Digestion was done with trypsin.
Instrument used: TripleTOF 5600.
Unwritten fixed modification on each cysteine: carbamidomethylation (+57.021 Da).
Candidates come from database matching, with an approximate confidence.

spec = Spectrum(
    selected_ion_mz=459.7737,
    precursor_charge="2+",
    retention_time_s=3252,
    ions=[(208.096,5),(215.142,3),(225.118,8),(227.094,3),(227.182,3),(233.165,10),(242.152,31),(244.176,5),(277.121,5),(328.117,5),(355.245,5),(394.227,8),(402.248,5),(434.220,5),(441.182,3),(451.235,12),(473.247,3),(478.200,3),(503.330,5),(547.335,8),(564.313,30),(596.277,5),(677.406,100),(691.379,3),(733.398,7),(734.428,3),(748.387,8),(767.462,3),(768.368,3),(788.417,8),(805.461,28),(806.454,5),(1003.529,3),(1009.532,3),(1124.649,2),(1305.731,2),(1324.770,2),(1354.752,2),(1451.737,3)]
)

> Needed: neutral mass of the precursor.
917.533 Da, which is the difference m/z − 1.00728 multiplied by 2.

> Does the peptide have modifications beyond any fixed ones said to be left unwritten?
No, none.

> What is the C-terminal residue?
R (arginine).

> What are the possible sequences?
#1 IQIIFER, 95%

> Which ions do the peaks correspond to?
[(242.152, "b2"), (277.121, "int FE"), (394.227, "y6-H2O^2"), (451.235, "y3"), (677.406, "y5"), (805.461, "y6")]

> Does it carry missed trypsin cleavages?
No, none.

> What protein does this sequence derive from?
Spliceosome associated factor 3, U4/U6 recycling protein (A0A8C7PVM5), residues 305 to 311; number of other genes with the same peptide: 6.

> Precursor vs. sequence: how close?
We calculate m/z 459.7740, so the error is -0.7 ppm.